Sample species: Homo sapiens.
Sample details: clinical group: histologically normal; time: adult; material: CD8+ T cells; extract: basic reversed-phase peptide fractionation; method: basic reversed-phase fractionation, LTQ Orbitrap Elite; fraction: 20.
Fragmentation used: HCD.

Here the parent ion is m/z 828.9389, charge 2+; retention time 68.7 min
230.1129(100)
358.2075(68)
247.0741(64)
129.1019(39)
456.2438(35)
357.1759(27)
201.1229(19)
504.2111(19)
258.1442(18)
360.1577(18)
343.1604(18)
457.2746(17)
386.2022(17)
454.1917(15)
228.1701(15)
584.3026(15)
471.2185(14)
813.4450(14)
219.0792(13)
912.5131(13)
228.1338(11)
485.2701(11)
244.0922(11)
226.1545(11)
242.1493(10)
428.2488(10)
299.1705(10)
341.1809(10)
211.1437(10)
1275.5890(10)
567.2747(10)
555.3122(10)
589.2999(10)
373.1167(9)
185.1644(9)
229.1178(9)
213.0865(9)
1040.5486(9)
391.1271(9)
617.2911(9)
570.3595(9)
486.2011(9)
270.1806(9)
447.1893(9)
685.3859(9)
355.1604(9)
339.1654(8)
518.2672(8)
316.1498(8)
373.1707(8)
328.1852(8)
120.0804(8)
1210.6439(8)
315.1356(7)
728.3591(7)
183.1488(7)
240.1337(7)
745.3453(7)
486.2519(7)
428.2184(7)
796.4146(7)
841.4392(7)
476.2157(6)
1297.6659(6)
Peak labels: 230.1129 y2 +PN; 358.2075 y3 +K; 457.2746 y4 +V; 570.3595 y5 +I; 685.3859 y6 +D; 813.4450 y7 +Q; 912.5131 y8 +V; 247.0741 b2 +MD; 360.1577 b3 +I; 447.1893 b4 +S; 504.2111 b5 +G; 617.2911 b6 +L; 213.0865 y2-NH3; 341.1809 y3-NH3; 796.4146 y7-NH3; 486.2011 b5-H2O; 219.0792 a2; 476.2157 a5; 589.2999 a6; 201.1229 int. IS; 226.1545 int. KP; 228.1338 int. QV; 228.1701 int. VK; 229.1178 int. DI; 240.1337 int. ISG-H2O; 242.1493 int. LQ; 244.0922 int. QD; 258.1442 int. ISG; 299.1705 int. GLQ; 316.1498 int. DIS; 328.1852 int. DIV; 343.1604 int. VQD; 357.1759 int. QDI; 373.1707 int. DISG; 386.2022 int. SGLQ; 456.2438 int. VQDI; 471.2185 int. QVQD
Candidates, best first:
* MDISGLQVQDIVKPN | 99%
Monoisotopic mass: 1655.8553 Da
Bonds covered: 12 of 14
Protein: FYVE, RhoGEF and PH domain-containing protein 3 (FGD3, Q5JSP0)
Protein positions: 419-433
Measured neutral mass: 1655.863 Da